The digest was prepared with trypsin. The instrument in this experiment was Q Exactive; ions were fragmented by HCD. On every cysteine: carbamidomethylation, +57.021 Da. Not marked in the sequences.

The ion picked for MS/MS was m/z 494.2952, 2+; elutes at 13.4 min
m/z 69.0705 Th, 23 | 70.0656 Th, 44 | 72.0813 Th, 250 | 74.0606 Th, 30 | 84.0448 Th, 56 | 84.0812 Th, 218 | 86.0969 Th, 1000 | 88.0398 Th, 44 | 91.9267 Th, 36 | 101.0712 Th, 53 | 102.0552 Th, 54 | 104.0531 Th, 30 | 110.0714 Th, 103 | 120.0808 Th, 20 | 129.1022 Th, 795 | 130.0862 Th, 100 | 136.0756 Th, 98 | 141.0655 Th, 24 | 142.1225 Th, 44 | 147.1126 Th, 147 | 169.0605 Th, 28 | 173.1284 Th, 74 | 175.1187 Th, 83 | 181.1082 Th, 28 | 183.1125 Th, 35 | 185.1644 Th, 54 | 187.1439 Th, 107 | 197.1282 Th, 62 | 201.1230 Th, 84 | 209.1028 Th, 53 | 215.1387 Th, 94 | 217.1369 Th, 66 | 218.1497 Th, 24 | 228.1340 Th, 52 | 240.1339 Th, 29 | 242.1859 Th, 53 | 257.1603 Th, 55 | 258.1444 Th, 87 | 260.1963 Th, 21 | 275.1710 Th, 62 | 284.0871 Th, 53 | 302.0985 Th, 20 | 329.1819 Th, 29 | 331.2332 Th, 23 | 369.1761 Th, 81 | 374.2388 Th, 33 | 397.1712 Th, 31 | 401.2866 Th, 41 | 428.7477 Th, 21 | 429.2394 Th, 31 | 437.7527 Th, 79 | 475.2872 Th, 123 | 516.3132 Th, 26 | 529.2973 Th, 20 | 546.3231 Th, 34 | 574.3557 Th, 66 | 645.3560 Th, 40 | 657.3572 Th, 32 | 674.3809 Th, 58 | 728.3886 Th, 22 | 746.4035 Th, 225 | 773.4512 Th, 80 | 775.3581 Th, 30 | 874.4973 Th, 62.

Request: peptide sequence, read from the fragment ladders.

Precursor record: m/z 494.2952 | charge 2+ | neutral mass 986.576 Da.

We read the y series from the C-terminus, starting from water plus a proton (19.018):
y1 147.1126: +128.0948 = K
y2 260.1963: +113.0837 = L/I
y3 331.2332: +71.0369 = A
y5 546.3231: +215.0899 = a gap consistent with N + T, or Q + S
y6 674.3809: +128.0578 = Q
y7 773.4512: +99.0703 = V
y8 874.4973: +101.0461 = T
What remains between the final y ion and the whole peptide (MH+)? 113.09 = L/I

b ions read from the N-terminal end; the starting point is a proton (1.007):
b2 215.1387: +214.1314 = a gap consistent with L/I + T
b 657.3572: +442.2185 = an unassigned stretch
b 728.3886: +71.0314 = A
Remainder from the last b ion to MH+ minus water: 241.18 = a gap consistent with K + L/I

Reading, N- to C-terminus: LTVQ[215.0899 Da]ALK (unresolved stretches are given as masses). Each L may be isoleucine.

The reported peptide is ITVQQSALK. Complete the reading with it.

QS weighs 215.091, for the gap of 215.0899.
Its calculated mass is 986.576 Da, and the precursor gives 986.576.

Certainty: 99%
Fragment ions:
72.0813: imm(V)
74.0606: imm(T)
84.0448: imm(Q-NH3)
84.0812: imm(K-NH3)
86.0969: imm(L/I)
101.0712: imm(Q)
129.1022: y1-H2O
130.0862: y1-NH3
147.1126: y1
187.1439: a2
197.1282: b2-H2O
201.1230: y4-NH3 2+
215.1387: b2
228.1340: internal VQ
242.1859: y2-H2O
260.1963: y2
329.1819: y6-NH3 2+
331.2332: y3
428.7477: y8-H2O 2+
429.2394: y8-NH3 2+
437.7527: y8 2+
529.2973: y5-NH3
546.3231: y5
657.3572: b6
674.3809: y6
728.3886: b7
773.4512: y7
874.4973: y8